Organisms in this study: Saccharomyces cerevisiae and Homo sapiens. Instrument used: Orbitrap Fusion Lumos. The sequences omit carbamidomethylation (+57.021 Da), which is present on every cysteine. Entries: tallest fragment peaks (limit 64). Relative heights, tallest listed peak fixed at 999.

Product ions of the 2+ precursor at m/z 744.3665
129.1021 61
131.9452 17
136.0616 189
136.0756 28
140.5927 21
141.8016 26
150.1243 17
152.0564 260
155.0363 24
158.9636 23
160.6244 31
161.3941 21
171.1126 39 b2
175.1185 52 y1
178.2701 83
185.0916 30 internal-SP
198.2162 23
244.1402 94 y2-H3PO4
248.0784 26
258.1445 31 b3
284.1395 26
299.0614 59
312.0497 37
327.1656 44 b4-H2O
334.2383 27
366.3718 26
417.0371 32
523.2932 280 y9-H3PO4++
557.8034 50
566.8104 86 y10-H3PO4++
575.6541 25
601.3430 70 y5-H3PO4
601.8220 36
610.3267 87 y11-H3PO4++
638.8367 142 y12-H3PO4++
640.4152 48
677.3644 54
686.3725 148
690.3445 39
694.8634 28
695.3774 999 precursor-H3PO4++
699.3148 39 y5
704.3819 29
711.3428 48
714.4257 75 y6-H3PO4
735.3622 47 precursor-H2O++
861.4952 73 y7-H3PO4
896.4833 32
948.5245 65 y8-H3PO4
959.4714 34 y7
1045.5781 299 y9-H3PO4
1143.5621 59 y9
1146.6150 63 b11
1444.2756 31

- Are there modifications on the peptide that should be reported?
  Yes. Modification list: phosphorylation on S12.

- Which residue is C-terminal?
  Residue: arginine (R).

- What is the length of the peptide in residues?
  13 residues in total.

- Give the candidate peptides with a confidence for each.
  LGSSPSFLTQKS[+79.9663]R
Confidence: fairly high
Also possible: none found

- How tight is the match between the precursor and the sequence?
  The theoretical value, m/z 744.3663, yields a relative error of +0.2 ppm.

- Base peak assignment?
  Ion: precursor-H3PO4++. m/z: 695.3774. Corresponds to the whole peptide after loss of phosphoric acid.